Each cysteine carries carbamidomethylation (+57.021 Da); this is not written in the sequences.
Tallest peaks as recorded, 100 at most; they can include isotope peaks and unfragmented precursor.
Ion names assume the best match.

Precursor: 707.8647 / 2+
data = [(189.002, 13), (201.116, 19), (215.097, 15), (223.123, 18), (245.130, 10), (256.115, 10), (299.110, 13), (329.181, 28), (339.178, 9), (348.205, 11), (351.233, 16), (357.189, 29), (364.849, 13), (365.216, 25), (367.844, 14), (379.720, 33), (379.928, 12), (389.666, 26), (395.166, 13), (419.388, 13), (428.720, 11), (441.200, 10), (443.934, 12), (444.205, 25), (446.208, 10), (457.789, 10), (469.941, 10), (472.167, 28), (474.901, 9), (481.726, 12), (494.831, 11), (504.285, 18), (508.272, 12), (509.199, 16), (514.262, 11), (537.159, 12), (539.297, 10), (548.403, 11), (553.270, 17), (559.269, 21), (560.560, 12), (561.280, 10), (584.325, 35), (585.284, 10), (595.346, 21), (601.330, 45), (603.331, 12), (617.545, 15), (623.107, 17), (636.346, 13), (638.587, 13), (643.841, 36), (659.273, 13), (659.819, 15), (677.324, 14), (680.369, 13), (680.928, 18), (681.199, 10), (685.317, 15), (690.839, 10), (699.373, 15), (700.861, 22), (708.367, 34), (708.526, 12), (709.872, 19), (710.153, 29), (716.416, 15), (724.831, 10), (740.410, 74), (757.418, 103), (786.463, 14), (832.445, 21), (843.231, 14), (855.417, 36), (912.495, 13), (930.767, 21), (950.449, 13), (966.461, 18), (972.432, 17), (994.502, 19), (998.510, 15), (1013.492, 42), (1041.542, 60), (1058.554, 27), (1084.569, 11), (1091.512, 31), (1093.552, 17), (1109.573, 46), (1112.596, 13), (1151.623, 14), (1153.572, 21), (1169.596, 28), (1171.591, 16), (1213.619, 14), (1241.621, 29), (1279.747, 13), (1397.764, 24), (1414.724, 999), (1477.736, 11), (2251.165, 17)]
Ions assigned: a3 329.18, b4 444.21, y4 504.29, y5 601.33, y6-NH3 740.41, y6 757.42, y7-NH3 855.42, b9-H2O 994.50, y9-NH3 1041.54, y9 1058.55, b10-H2O 1093.55, y10-NH3 1169.60, p 1414.72
What it could be:
* EVQSVDRPTVER, 0.90
Mods: none
Precursor mass error: -4.5 ppm
Explained intensity: 50%
Cleavages seen: 5 of 11
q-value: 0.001
From protein: Uncharacterized protein (VNG_2509H, A0A510N9C4)
Residues the ladder does not order: E1-Q3, V5-D6, T9-R12

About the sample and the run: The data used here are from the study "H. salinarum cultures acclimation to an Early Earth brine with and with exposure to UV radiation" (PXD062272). The sample analysed here came from Halobacterium salinarum NRC-1. Recorded for this sample: strain: NRC-1; material: cell envelope extract; extract: cell envelope proteins, tryptic digest. Digested with trypsin. Instrument used: maXis.